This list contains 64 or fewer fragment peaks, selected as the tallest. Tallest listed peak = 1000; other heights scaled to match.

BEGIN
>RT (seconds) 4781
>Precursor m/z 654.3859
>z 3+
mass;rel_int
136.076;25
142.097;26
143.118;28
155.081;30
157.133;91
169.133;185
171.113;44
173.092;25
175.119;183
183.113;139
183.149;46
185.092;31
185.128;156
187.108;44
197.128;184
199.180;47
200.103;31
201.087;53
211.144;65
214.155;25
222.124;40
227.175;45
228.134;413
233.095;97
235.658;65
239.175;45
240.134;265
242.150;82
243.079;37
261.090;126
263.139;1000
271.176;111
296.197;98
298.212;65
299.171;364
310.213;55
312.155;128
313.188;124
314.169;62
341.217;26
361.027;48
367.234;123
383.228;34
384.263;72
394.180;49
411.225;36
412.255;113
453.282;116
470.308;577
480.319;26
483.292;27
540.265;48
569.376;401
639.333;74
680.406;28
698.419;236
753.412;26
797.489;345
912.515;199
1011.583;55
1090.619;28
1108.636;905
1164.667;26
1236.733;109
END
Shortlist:
  GAVAILAEKPVDVEVPVVR	confident, 99%
Calculated mass: 1960.1357 Da | Matched intensity: 69% | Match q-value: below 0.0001 | Protein: UDP-N-acetylmuramoyl-L-alanyl-D-glutamate--2,6-diaminopimelate ligase (murE, A0A0B6AKG6) | Location: 60-78
Marked peaks: y1 = 175.12; y4 = 470.31; y4 2+ = 235.66; y5 = 569.38; y6 = 698.42; y7 = 797.49; y8 = 912.52; y9 = 1011.58; y10 = 1108.64; y11 = 1236.73; b3 = 228.13; b4 = 299.17; b5 = 412.26; b12 = 1164.67; y4-NH3 = 453.28; y6-H2O = 680.41; y10-H2O = 1090.62; a4 = 271.18; a5 = 384.26; int AV-CO = 143.12; int AI-CO = 157.13; int PV-CO = 169.13; int AV = 171.11; int AE-CO = 173.09; int AI = 185.13; int PV = 197.13; int IL-CO = 199.18; int AE = 201.09; int IL = 227.18; int AVA = 242.15; int VPV = 296.20; int AIL = 298.21; int PVD = 312.16; int LAE = 314.17; int PVDV = 411.23; int PVDVE = 540.27; int PVDVEV = 639.33

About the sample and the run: The sample is from Priestia megaterium NBRC 15308 = ATCC 14581. Experimental condition: strain: NBRC 15308 (ATCC 14581). Proteolysis: trypsin. Recorded on Q Exactive.